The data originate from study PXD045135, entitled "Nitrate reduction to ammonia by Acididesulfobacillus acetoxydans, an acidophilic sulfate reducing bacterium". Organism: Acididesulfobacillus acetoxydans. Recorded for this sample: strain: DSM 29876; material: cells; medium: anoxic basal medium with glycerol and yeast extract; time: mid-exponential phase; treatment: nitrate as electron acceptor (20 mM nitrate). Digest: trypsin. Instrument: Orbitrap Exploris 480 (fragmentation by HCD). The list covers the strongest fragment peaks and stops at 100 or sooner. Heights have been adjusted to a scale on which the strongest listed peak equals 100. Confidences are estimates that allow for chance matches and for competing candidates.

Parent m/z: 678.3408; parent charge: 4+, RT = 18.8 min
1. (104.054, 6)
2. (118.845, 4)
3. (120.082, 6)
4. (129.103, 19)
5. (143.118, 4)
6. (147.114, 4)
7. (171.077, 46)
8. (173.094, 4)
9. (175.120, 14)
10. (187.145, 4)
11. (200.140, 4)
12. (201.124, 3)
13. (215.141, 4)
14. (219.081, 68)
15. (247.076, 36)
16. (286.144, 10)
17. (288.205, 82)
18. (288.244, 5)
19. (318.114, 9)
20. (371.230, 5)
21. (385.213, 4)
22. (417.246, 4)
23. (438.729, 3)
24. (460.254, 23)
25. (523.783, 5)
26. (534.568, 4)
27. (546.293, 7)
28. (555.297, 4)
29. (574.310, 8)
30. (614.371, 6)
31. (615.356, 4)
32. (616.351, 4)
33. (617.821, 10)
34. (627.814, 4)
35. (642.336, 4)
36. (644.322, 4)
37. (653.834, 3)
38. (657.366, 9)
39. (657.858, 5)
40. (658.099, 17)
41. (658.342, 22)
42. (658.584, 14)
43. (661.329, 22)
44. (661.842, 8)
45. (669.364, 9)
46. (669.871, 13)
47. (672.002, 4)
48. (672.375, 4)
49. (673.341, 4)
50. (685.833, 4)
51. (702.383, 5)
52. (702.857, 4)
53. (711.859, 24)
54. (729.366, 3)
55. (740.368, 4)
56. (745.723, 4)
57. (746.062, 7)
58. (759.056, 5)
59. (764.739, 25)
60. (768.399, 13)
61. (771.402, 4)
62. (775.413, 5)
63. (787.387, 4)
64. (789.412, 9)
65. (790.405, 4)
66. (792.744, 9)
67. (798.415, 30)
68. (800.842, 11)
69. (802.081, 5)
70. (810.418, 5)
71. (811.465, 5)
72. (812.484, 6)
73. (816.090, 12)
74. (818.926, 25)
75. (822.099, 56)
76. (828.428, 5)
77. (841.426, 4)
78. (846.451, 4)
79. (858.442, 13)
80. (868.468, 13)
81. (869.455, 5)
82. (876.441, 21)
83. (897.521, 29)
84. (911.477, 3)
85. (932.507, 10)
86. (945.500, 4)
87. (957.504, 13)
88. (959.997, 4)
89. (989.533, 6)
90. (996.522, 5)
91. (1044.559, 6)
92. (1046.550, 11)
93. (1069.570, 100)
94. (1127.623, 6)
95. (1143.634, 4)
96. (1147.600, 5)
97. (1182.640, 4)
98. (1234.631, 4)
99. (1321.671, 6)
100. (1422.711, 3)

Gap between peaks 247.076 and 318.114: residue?
The step is 71.038; alanine (A) has residue mass 71.037 and matches it.

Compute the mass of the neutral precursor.
A neutral mass of 2709.334 Da follows from (m/z − 1.00728) × 4.

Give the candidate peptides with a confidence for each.
DMATGNEQKVTITSSTGLSKDEIER (almost certain, 99%)

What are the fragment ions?
219.081,a2
822.099,y23^3
247.076,b2
798.415,y22^3
818.926,y15^2
764.739,y21^3
711.859,y13^2
661.329,y12^2
876.441,y7
175.120,y1
858.442,y7-H2O
868.468,y16^2
768.399,y14^2
1046.550,y9
932.507,y17^2
617.821,y11^2
318.114,b3
789.412,y6
574.310,y10^2
746.062,y20^3 iso1
546.293,y4
1321.671,y12
104.054,M immonium
989.533,y8
523.783,y9^2
1147.600,y10
996.522,y18^2
810.418,y15-NH3^2
771.402,y6-H2O
702.857,y13-H2O^2
215.141,int. TI
1234.631,y11
745.723,y20^3
187.145,int. TI-CO
417.246,y3
173.094,int. AT
1422.711,y13
438.729,y7^2
201.124,int. VT
Likely also present: GRVVGLVTDGDLR [z=2] - y2 288.205, y4 460.254, b9 897.521, y9 945.500, b11 1069.570